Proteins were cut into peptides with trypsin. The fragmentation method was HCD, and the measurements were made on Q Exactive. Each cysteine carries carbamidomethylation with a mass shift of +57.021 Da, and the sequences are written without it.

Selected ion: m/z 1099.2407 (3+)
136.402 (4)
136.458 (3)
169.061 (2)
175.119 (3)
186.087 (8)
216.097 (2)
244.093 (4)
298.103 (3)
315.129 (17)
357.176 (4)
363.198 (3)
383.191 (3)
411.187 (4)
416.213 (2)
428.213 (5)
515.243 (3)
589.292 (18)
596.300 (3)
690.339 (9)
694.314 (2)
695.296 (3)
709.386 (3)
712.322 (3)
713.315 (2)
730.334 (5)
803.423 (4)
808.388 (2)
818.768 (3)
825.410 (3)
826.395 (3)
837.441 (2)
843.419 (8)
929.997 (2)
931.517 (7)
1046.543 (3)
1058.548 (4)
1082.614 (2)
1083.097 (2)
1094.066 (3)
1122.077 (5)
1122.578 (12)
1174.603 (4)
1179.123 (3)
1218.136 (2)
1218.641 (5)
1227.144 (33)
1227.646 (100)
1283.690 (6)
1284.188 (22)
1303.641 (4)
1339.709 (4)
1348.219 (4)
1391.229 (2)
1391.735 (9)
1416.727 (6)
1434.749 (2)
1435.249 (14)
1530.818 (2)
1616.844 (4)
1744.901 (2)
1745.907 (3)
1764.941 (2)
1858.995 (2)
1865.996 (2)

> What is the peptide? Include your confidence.
ANELSSQLPLGAQELQSILEQDKLTPESTR
Conf.: high

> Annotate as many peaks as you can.
  1227.144 y22(2+)
  589.292 y5
  315.129 b3
  1122.578 y20(2+) isotope
  690.339 y6
  186.087 b2
  843.419 b8
  931.517 y8
  1283.690 y23(2+)
  1416.727 y12
  1122.077 y20(2+)
  428.213 b4
  730.334 b7
  1218.641 y22-17(2+)
  803.423 y7
  1616.844 y14
  1303.641 y11
  1174.603 y10
  357.176 NEL internal
  244.093 NE internal
  411.187 b4-17
  826.395 b8-17
  298.103 b3-17
  363.198 y3
  1745.907 y15 isotope
  1046.543 y9
  712.322 b7-18
  596.300 PLGAQE internal
  515.243 b5
  175.119 y1
  825.410 b8-18
  416.213 LSSQ internal
  1434.749 y26(2+)
  169.061 b2-17
  1391.229 y25(2+)
  1744.901 y15
  216.097 SQ internal
  1218.136 y22-18(2+)

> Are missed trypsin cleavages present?
The missed-cleavage count is 1, with no cut after K23.